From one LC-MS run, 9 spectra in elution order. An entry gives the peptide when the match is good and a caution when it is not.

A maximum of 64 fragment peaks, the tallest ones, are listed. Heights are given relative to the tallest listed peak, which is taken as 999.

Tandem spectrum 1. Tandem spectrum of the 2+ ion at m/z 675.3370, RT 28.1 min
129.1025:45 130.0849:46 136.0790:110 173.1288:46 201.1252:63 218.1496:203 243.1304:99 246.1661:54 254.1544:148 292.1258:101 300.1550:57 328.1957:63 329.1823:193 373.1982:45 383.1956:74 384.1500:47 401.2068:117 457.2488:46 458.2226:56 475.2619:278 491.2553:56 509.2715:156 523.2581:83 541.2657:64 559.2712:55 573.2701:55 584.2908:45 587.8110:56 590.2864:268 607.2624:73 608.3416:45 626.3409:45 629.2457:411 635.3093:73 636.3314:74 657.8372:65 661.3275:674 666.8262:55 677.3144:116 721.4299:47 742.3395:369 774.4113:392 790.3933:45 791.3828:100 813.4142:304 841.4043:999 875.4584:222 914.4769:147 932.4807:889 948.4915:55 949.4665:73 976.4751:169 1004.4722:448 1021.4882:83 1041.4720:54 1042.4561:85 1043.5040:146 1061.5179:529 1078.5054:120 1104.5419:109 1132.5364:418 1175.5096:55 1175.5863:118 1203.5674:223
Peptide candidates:
1. [Acetyl]-ADREDLVYQAK, probability 0.99
Precursor mass error: -2.1 ppm
Cleavages seen: 6 of 10
Species: Cyprinus carpio
Fragment assignments:
* 841.40 = b7
* 1004.47 = b8
* 1132.54 = b9
* 629.25 = b5
* 742.34 = b6
* 813.41 = a7
* 1203.57 = b10
* 218.15 = y2
* 329.18 = y3-17
* 976.48 = a8
* 509.27 = y4
* 1104.54 = a9
* 201.13 = y2-17
* 666.83 = precursor-17^2
* 721.43 = y6
* 130.08 = y1-17
* 129.10 = y1-18
* 608.34 = y5

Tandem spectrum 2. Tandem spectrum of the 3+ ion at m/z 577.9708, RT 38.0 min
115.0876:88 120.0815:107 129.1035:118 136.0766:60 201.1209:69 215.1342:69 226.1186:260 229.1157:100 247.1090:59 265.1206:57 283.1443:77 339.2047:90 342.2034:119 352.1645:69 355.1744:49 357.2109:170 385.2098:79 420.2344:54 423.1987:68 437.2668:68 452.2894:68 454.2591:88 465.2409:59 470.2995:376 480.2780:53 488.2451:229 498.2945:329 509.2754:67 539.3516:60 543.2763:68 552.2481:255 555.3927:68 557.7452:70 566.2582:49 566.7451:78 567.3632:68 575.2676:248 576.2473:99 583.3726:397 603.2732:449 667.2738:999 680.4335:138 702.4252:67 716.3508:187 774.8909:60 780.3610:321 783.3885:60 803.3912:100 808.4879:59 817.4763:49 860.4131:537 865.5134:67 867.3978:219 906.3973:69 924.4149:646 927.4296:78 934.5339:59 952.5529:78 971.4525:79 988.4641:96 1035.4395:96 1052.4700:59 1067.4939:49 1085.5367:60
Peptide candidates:
1. IKDLLPQGSIDEM[Oxidation]TR, probability 0.99
Precursor mass error: +1.9 ppm
Cleavages seen: 10 of 14
Fragment assignments:
* 667.27 = y5
* 924.41 = y8
* 860.41 = y8-64
* 603.27 = y5-64
* 583.37 = b5
* 470.30 = b4
* 780.36 = y6
* 226.12 = internal-PQ
* 552.25 = y4
* 575.27 = y10^2
* 488.25 = y4-64
* 867.40 = y7
* 357.21 = b3
* 680.43 = b6
* 342.20 = internal-DLL
* 803.39 = y7-64
* 1035.44 = y9-17
* 339.20 = b3-18
* 952.55 = b9
* 566.75 = y10-17^2
* 906.40 = y8-18
* 423.20 = y3
* 452.29 = b4-18
* 865.51 = b8
* 808.49 = b7
* 1052.47 = y9
* 934.53 = b9-18
* 566.26 = y10-18^2

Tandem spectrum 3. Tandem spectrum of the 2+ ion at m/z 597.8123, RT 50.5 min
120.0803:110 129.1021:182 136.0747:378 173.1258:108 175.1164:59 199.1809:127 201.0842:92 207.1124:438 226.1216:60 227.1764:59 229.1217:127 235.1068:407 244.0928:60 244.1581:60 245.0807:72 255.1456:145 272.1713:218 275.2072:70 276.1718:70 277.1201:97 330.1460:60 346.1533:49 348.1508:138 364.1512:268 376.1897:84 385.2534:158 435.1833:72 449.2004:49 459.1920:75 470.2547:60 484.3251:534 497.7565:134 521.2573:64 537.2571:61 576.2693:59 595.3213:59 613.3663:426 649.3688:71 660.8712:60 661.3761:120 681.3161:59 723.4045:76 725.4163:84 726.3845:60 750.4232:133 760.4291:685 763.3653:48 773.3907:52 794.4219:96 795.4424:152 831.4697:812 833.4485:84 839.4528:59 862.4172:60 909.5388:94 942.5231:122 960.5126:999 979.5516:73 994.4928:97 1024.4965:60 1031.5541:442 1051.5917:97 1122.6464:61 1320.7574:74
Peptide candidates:
1. YAEAFEVLPR, probability 0.99
Precursor mass error: +1.7 ppm
Cleavages seen: 9 of 9
Fragment assignments:
* 960.51 = y8
* 831.47 = y7
* 760.43 = y6
* 484.33 = y4
* 1031.55 = y9
* 207.11 = a2
* 613.37 = y5
* 235.11 = b2
* 136.07 = immonium Y
* 364.15 = b3
* 272.17 = y2
* 385.25 = y3
* 255.15 = y2-17
* 942.52 = y8-18
* 120.08 = immonium F
* 277.12 = internal-FE
* 435.18 = b4
* 175.12 = y1

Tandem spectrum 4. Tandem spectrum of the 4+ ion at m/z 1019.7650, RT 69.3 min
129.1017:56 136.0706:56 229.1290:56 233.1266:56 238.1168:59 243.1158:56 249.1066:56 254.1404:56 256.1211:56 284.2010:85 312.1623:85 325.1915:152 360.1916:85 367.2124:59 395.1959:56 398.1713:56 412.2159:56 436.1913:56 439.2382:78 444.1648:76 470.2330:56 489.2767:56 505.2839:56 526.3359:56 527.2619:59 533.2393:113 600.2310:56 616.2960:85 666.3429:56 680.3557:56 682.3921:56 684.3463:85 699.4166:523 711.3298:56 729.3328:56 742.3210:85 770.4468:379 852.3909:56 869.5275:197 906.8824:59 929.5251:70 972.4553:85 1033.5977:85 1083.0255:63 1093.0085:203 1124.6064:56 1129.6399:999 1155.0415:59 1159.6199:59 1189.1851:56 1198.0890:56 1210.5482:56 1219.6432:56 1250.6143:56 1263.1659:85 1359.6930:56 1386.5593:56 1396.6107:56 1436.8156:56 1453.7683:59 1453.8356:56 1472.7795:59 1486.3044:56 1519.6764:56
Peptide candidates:
1. ITTM[Oxidation]C[Carbamidomethyl]SSHGAHSTVQSEILQPVQNPNLPYVAPISGGLR, probability 0.60
Fragment assignments:
* 1129.64 = y11
* 699.42 = y7
* 770.45 = y8
* 1093.01 = b20^2
* 869.53 = y9
* 360.19 = internal-PYV
* 906.88 = b17-18^2
* 489.28 = y5
* 682.39 = y7-17
* 1436.82 = y14-17
* 1453.84 = y14

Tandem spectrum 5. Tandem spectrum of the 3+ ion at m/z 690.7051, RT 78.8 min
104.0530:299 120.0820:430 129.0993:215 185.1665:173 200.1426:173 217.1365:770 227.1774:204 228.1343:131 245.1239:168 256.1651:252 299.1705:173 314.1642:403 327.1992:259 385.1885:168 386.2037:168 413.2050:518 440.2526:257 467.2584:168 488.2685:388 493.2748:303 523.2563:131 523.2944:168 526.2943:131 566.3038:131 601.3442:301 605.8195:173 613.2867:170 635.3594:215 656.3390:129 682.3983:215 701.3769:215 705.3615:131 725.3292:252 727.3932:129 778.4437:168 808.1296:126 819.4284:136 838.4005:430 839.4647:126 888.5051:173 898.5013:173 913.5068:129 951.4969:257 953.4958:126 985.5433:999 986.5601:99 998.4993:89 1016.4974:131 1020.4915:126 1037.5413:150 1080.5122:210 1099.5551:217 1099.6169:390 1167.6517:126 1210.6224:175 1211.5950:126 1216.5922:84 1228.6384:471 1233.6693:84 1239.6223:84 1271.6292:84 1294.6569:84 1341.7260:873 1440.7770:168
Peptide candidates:
1. MLSANLVLENPSTVLHGFK, probability 0.90
Precursor mass error: -2.2 ppm
Cleavages seen: 9 of 18
Fragment assignments:
* 985.54 = y9
* 1341.73 = y12
* 217.14 = a2
* 1228.64 = y11
* 120.08 = immonium F
* 1099.62 = y10
* 488.27 = y4
* 493.27 = y9^2
* 601.34 = y5
* 104.05 = immonium M
* 1210.62 = y11-18
* 299.17 = internal-ANL
* 605.82 = y11-18^2
* 888.51 = y8
* 385.19 = b4-18
* 386.20 = internal-LSAN
* 1440.78 = y13
* 228.13 = internal-NL
* 913.51 = y17^2
* 953.50 = b9-18
* 1211.60 = y11-17

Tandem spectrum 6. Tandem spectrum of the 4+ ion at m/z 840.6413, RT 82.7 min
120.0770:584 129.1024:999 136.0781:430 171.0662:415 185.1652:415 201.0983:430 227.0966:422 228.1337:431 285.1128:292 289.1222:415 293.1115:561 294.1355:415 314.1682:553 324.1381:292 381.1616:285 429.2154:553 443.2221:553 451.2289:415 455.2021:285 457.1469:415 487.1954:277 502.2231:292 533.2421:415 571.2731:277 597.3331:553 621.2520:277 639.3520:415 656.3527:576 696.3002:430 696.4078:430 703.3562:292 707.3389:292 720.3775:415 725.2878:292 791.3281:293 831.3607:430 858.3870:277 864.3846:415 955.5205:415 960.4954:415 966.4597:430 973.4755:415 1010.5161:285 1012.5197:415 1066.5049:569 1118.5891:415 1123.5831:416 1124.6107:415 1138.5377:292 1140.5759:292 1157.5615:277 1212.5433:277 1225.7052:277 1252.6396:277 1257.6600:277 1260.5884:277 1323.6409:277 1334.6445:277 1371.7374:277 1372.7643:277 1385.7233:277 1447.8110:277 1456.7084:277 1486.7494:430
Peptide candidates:
1. LNGC[Carbamidomethyl]YEALSGGSTTEGFEDFTGGIAEVHELAK, probability 0.60
Fragment assignments:
* 129.10 = y1-18
* 597.33 = y5
* 228.13 = b2
* 696.41 = y6
* 966.46 = y18-17^2
* 1486.75 = y14

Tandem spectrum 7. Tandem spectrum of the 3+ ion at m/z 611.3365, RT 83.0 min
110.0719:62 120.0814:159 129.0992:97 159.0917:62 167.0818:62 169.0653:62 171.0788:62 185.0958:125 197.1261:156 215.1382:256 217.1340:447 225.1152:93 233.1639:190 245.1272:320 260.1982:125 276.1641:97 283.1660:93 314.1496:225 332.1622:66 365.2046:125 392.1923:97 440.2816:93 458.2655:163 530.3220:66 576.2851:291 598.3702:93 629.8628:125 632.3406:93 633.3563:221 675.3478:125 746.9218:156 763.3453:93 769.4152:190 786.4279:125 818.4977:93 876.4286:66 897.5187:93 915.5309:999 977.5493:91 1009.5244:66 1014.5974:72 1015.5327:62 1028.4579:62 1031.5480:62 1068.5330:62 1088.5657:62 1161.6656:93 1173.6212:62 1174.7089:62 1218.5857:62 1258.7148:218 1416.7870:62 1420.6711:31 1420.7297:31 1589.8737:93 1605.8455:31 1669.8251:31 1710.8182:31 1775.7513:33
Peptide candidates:
1. ELPSFPFVPGKPFELK, probability 0.99
Precursor mass error: -2.4 ppm
Cleavages seen: 8 of 15
Fragment assignments:
* 915.53 = y8
* 576.29 = internal-PSFPF
* 215.14 = a2
* 314.15 = internal-PSF-18
* 633.36 = y5
* 1258.71 = y11
* 458.27 = y8^2
* 120.08 = immonium F
* 746.92 = y13^2
* 260.20 = y2
* 629.86 = y11^2
* 675.35 = internal-PSFPFV
* 786.43 = y14-18^2
* 897.52 = y8-18
* 1161.67 = y10
* 1589.87 = y14
* 1014.60 = y9
* 332.16 = internal-PSF

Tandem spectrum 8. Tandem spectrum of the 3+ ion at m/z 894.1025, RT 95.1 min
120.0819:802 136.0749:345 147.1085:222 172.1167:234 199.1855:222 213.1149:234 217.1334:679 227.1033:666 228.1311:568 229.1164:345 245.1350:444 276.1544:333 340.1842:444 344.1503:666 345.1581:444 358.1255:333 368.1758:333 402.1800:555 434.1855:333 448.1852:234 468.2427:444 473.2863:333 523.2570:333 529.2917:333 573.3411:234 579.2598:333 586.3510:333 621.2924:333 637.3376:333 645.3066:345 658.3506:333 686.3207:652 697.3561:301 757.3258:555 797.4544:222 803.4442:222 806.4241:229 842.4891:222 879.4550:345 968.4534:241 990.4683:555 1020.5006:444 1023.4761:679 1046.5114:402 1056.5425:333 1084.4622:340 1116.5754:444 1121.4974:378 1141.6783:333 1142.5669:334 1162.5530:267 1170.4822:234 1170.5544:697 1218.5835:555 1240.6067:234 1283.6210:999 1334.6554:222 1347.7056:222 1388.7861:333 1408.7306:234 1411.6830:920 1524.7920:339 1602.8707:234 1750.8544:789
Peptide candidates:
1. MIIDDLDNPEIQLFEHAYYQGR, probability 0.90
Precursor mass error: +8.1 ppm
Cleavages seen: 9 of 21
Fragment assignments:
* 1283.62 = y10
* 1411.68 = y11
* 120.08 = immonium F
* 1750.85 = y14
* 1170.55 = y9
* 217.13 = a2
* 1023.48 = y8
* 686.32 = y5
* 990.47 = y16^2
* 1218.58 = y20^2
* 245.14 = b2
* 136.07 = immonium Y
* 523.26 = y4

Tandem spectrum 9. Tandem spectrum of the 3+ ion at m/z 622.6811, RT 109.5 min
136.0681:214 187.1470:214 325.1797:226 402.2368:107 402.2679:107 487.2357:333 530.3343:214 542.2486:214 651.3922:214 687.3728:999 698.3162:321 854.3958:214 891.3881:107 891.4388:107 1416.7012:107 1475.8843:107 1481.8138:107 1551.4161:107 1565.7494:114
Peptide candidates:
1. MGQVAPNLAALIGEVVGAR, probability 0.60
Fragment assignments:
* 687.37 = y7
* 487.24 = b5
* 698.32 = b7

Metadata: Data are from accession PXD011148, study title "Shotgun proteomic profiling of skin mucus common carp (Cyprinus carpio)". The sample was taken from Cyprinus carpio. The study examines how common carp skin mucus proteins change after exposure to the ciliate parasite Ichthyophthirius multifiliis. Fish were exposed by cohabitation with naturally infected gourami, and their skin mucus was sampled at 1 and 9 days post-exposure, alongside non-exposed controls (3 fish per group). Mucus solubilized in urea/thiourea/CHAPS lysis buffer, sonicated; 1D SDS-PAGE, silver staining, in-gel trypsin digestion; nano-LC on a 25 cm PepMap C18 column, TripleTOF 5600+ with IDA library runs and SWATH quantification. Experimental condition: material: skin mucus; treatment: Ichthyophthirius multifiliis exposure by cohabitation; time: 9 days post-exposure; group: exposed 9 days. Digestion of the proteins employed trypsin. Run on TripleTOF 5600.